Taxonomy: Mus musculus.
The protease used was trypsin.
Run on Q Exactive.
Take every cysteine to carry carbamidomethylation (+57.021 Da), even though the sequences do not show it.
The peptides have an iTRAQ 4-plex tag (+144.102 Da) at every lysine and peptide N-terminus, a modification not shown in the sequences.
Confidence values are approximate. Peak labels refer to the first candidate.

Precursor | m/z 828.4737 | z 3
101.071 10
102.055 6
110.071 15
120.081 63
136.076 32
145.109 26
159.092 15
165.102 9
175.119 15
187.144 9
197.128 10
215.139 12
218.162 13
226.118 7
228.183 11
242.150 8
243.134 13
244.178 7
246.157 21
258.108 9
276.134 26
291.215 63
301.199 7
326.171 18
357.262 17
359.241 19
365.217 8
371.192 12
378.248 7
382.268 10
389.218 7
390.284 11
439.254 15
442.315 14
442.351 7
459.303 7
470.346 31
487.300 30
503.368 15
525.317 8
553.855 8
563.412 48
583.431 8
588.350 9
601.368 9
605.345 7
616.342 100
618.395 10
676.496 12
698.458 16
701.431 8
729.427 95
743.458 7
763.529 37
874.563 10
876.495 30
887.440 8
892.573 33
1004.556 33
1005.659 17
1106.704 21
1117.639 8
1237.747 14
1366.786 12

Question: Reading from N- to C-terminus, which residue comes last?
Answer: Lysine, symbol K.

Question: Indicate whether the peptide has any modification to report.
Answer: No, there is none to report.

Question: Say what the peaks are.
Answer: 616.342 [b4]; 729.427 [b5]; 120.081 [imm. F]; 291.215 [y1]; 563.412 [y2]; 763.529 [y4]; 892.573 [y5]; 1004.556 [b7]; 487.300 [b3]; 876.495 [b6]; 276.134 [internal FQ]; 145.109 [whole tag]; 1106.704 [y7]; 246.157 [b1]; 359.241 [b2]; 1005.659 [y6]; 1237.747 [y8]; 243.134 [internal EI]; 218.162 [a1]; 1366.786 [y9]; 676.496 [y3]; 215.139 [internal TI]; 371.192 [internal LQE]; 197.128 [internal TI-H2O]; 101.071 [imm. Q]; 874.563 [y5-H2O]; 382.268 [y4 2+]; 588.350 [a4]; 187.144 [internal TI-CO]; 258.108 [internal QE]; 701.431 [a5]; 242.150 [internal LQ]; 553.855 [y7 2+]; 1117.639 [b8]; 389.218 [internal IFQ]; 459.303 [a3]; 102.055 [imm. E]

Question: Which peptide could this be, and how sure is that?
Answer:
1. TLQEIFQIEMTIESIKK (prob. 99%)

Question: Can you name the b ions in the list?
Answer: b1, b2, b3, b4, b5, b6, b7 and b8.

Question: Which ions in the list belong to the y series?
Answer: y1, y2, y3, y4, y5, y6, y7, y8 and y9.